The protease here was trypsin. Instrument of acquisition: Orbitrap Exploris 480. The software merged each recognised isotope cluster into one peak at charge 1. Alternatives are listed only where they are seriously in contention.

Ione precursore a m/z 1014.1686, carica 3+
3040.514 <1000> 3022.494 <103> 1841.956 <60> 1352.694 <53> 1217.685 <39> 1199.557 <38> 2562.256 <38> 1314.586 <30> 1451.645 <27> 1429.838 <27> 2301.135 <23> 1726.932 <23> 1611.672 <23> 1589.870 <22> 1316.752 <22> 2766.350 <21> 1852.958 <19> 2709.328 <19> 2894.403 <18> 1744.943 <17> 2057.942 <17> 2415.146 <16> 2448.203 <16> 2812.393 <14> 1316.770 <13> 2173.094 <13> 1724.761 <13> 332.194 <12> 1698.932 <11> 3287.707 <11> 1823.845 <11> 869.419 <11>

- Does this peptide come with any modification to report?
  Yes, specifically carbamidomethylation on C14, deamidation on N16 and carbamidomethylation on C17.

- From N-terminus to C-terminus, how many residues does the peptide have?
  26 residues.

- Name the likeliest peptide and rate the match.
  {"EVLAGRPLFPHVLC[Carbamidomethyl]HN[Deamidated]C[Carbamidomethyl]AVEFNFGQK": "99%"}

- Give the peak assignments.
    332.19 y3
  869.42 y7
  1199.56 y10
  1217.69 b11
  1314.59 y11
  1316.75 b12
  1429.84 b13
  1451.65 y12
  1589.87 b14
  1611.67 y13
  1698.93 a15
  1724.76 y14
  1726.93 b15
  1841.96 b16
  2057.94 y17
  2301.14 b20
  2415.15 y20
  2448.20 b21
  2562.26 b22
  2709.33 b23
  2766.35 b24
  2812.39 y24
  2894.40 b25
  3040.51 prec

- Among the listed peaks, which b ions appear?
  b11, b12, b13, b14, b15, b16, b20, b21, b22, b23, b24 and b25.